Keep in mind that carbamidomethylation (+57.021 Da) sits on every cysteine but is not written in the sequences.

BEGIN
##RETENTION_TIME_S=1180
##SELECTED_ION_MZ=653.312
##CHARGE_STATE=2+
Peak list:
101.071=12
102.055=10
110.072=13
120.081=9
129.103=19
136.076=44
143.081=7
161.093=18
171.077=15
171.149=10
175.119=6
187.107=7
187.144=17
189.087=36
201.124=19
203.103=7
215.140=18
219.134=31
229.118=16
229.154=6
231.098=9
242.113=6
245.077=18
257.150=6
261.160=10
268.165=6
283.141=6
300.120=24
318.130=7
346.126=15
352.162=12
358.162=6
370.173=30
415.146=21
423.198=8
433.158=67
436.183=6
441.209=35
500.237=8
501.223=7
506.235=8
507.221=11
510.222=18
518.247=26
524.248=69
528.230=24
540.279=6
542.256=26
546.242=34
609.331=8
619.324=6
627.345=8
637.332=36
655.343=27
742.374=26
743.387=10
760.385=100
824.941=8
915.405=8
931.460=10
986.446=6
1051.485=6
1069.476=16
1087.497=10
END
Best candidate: STEDLPGSQATLS
Probability correct: 99%
Competing matches: none
Monoisotopic mass: 1304.6096 Da
Bond coverage: 7 of 12
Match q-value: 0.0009
Protein: Protein MENT (MENT, Q9BUN1)
Protein positions: 161-173
Species: Homo sapiens
Peptide ends: one end was not made by the enzyme
Fragment annotation: 760.385: y8 | 433.158: b4 | 189.087: b2 | 441.209: int PGSQA | 546.242: b5 | 219.134: y2 | 370.173: int PGSQ | 542.256: int PGSQAT | 518.247: a5 | 742.374: y8-H2O | 528.230: b5-H2O | 300.120: b3-H2O | 415.146: b4-H2O | 201.124: y2-H2O | 215.140: int TL | 245.077: int ED | 161.093: a2 | 187.144: int TL-CO | 1069.476: b11-H2O | 229.118: int DL | 346.126: int TED | 171.077: b2-H2O | 101.071: Q immonium | 102.055: E immonium | 1087.497: b11 | 231.098: int TE | 915.405: b9 | 318.130: b3 | 203.103: int TE-CO | 242.113: int PGS | 358.162: int EDL | 986.446: b10 | 268.165: int LPG

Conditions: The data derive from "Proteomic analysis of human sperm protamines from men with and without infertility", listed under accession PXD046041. Taxon: Homo sapiens. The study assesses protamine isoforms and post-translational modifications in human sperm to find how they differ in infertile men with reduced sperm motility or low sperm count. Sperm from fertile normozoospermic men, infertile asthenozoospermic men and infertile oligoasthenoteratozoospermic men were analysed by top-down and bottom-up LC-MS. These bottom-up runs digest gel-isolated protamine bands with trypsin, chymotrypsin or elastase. Sample conditions: material: sperm; extract: acid-extracted protamines, gel bands of protamine 1 and 2. Protein digestion was performed with trypsin. Data were collected on Orbitrap Fusion Lumos.